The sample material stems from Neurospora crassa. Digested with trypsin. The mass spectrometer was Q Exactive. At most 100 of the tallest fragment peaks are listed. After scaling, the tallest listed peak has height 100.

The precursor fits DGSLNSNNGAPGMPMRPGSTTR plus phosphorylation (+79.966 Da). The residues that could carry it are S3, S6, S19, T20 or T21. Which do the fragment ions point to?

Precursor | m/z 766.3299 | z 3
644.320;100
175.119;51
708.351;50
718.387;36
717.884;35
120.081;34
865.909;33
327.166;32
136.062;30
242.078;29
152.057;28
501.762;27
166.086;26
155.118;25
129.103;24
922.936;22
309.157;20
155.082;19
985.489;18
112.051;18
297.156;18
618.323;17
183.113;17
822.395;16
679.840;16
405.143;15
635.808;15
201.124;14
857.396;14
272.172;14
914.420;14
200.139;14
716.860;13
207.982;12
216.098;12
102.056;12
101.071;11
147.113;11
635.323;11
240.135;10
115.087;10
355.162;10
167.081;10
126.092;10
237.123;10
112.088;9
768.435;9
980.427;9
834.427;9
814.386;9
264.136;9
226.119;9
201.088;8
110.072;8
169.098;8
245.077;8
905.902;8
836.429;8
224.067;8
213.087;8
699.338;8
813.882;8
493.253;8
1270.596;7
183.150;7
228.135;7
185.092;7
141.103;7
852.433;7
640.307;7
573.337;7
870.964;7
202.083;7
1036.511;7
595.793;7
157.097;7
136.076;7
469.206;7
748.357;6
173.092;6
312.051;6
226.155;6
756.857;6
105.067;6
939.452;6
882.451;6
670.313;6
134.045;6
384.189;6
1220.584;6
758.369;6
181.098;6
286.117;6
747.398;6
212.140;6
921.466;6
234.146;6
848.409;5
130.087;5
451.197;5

There is a fit between y17++ at 865.909 and y18++ at 922.936 and S3, and none between y17++ at 865.909 and y18++ at 922.936 and S6. The fragment evidence, y12++ at 644.320, y14++ at 708.351 and y17++ at 865.909, agrees with S3 but not with S19. A fit to y12++ at 644.320, y14++ at 708.351 and y17++ at 865.909 is obtained with S3 and not with T20. DGS[Phospho]LNSNNGAPGMPMRPGSTTR, with S3 as the site.

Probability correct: 99%
Ions assigned: 112.09 imm(R-NH3); 175.12 y1+; 226.12 internal GAP; 242.08 b3-H3PO4+; 286.12 internal NNG; 355.16 b4-H3PO4+; 469.21 b5-H3PO4+; 493.25 y9-NH3++; 501.76 y9++; 595.79 y11++; 618.32 y6+; 635.81 y12-NH3++; 644.32 y12++; 679.84 y13++; 699.34 y14-H2O++; 708.35 y14++; 756.86 y15-NH3++; 813.88 y16-NH3++; 814.39 y16-NH3++ iso1; 822.40 y16++; 857.40 y17-NH3++; 865.91 y17++; 914.42 y18-NH3++; 922.94 y18++; 985.49 y9-NH3+; 1270.60 y12-NH3+